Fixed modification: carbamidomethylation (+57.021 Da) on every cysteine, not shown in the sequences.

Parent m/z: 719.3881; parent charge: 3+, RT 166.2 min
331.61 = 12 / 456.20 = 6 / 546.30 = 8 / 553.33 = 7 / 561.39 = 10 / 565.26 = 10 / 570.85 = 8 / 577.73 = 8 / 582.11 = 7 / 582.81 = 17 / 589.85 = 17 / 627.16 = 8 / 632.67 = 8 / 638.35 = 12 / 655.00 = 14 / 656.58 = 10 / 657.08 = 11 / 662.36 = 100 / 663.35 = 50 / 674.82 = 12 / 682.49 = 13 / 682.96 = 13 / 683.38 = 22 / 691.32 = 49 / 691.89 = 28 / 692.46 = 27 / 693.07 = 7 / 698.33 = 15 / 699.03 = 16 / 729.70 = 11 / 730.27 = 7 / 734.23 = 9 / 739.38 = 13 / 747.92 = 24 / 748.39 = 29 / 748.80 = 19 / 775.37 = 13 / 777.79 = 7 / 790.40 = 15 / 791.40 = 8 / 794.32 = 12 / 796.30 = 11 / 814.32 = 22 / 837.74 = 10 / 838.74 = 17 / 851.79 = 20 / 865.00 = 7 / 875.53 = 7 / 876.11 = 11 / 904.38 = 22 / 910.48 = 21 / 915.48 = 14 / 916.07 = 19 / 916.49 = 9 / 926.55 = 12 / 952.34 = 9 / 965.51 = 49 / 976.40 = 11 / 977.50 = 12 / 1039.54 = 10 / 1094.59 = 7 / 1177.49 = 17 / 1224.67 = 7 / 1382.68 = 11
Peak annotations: b4 at 456.20, b5-NH3 at 553.33, y4 at 565.26, b11^2 at 627.16, y5 at 662.36, y5+i at 663.35, b12-H2O^2 at 682.49, b12^2 at 691.32, b13^2 at 748.39, y6 at 775.37, y13^2 at 794.32, b14^2 at 796.30, y7 at 904.38, b16^2 at 910.48, y15^2 at 915.48, y16^2 at 965.51, b9 at 1094.59
Top hit: LNVENPKLWSAEIPNLYR, probability 50%; else LNVENPKLWSAEIPNIYR, probability 50%
The sequence fits with Ile and with Leu.

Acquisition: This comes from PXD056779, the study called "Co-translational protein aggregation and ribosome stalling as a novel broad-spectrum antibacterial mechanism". The sample comes from Escherichia coli. Sample conditions: material: cells. Protease used: trypsin. Recorded on LTQ Orbitrap Elite. Low-resolution MS/MS; allow 0.5 m/z on fragment masses.